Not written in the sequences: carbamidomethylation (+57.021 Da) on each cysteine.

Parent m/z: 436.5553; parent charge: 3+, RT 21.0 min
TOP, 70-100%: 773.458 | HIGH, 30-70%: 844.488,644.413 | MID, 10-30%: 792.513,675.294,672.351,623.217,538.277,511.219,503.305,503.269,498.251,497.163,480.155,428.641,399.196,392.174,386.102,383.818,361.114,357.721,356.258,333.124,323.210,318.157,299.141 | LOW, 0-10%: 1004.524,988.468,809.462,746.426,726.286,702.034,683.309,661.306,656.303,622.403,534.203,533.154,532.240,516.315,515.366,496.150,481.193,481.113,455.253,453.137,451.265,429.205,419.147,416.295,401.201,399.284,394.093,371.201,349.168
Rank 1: MTACAEEVLKR 0.99
Modified residues: only the fixed ones; Calculated mass: 1306.6373 Da; Residues whose order the peaks leave open: M1-T2, L9-R11
Annotation: 333.124 int TAC, 416.295 y3, 515.366 y4, 538.277 y9 2+, 644.413 y5, 773.458 y6, 844.488 y7, 1004.524 y8

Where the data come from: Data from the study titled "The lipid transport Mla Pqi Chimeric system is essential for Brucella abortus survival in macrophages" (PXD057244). Sample organism: Brucella abortus. Sample conditions: material: cell lysate; extract: Strep-tag affinity pull-down of MpcA (MagStrep XT beads). The sample was digested using trypsin. Recorded on timsTOF Pro.